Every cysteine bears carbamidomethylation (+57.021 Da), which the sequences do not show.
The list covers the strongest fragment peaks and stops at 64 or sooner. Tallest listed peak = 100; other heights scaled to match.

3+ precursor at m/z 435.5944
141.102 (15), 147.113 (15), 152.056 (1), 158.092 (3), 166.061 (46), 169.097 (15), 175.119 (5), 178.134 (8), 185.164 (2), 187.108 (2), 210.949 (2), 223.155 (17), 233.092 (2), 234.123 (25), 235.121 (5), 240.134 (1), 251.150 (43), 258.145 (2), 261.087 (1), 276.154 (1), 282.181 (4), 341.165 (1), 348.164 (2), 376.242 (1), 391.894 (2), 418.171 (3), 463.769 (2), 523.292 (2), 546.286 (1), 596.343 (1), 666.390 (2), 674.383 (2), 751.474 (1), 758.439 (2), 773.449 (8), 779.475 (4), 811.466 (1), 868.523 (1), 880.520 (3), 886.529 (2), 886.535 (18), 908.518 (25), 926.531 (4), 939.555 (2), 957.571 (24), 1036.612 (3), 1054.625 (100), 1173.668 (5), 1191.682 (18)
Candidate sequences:
1. IHPALVRELEK: 99%
Formula: C59H101N17O16; Share of listed intensity explained: 65%; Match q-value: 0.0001; From protein: Small ribosomal subunit protein eS7 (rps-7, Q23312); Location: 74-84; Species: Caenorhabditis elegans; Measured neutral mass: 1303.761 Da
Peaks accounted for:
141.102  int. PA-CO
147.113  y1
169.097  int. PA
223.155  a2
251.150  b2
258.145  y2-H2O
276.154  y2
282.181  int. PAL
596.343  y10^2+
666.390  int. PALVRE
674.383  y5
773.449  y6
868.523  y7-H2O
886.535  y7
939.555  y8-H2O
957.571  y8
1036.612  y9-H2O
1054.625  y9
1173.668  y10-H2O
1191.682  y10

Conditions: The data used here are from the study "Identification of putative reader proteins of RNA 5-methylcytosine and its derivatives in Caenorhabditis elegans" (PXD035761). Biological source: Caenorhabditis elegans. Experimental condition: material: whole worm lysate, RNA bait pulldown; time: gravid adult; medium: NGM plates with E. coli HB101. The protease here was trypsin. These spectra were measured on Q Exactive. The peak lists were processed by MaxQuant, which moves fragments of known charge to their 1+ m/z.